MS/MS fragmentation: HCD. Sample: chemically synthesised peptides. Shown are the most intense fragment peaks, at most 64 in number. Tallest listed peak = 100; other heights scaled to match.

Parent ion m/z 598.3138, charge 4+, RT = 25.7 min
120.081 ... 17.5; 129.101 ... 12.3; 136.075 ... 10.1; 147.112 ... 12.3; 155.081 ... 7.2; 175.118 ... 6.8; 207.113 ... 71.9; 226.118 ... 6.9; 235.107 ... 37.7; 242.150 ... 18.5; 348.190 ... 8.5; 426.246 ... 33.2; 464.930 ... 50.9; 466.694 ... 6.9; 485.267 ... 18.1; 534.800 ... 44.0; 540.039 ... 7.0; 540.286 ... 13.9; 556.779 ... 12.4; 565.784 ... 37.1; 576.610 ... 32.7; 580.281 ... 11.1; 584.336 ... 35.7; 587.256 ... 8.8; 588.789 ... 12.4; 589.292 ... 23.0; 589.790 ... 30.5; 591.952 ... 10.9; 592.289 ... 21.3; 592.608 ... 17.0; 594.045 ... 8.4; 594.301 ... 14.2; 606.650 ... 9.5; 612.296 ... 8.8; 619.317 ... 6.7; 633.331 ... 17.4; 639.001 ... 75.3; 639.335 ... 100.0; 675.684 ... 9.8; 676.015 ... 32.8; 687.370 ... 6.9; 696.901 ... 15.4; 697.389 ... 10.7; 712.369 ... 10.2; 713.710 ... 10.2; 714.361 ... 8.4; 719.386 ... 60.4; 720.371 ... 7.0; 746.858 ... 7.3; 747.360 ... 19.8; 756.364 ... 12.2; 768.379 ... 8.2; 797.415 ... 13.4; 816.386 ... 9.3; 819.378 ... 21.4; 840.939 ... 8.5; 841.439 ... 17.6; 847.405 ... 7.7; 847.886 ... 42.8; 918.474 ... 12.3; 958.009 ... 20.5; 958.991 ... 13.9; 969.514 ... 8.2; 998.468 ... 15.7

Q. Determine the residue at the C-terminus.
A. R, that is, arginine.

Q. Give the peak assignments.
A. 175.118 = y1 +R, 969.514 = y9, 485.267 = y9 2+, 534.800 = y10 2+ +V, 584.336 = y11 2+ +V, 696.901 = y13 2+ +PQ, 464.930 = y13 3+, 797.415 = y15 2+ +SN, 840.939 = y16 2+ +S, 606.650 = y17 3+ +H, 958.009 = y18 2+ +P, 639.001 = y18 3+, 719.386 = y20 3+ +LQ, 235.107 = b2 +SF, 348.190 = b3 +L, 998.468 = b9, 612.296 = b11 2+ +PQ, 207.113 = a2, 226.118 = QP internal, 242.150 = LQ internal, 120.081 = immonium F, 639.335 = y18 3+ iso1

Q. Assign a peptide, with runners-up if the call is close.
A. SFLQPHSSNPQVVSAVSHQGKR, probability 99%

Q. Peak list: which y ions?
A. y1, y9, y10, y11, y13, y15, y16, y17, y18 and y20.

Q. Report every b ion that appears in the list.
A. b2, b3, b9 and b11.

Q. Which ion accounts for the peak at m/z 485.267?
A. m/z 485.267 is y9 2+: the last 9 residues (SAVSHQGKR), charge 2+.

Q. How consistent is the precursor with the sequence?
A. With a calculated m/z of 598.3135, the error comes to +0.4 ppm.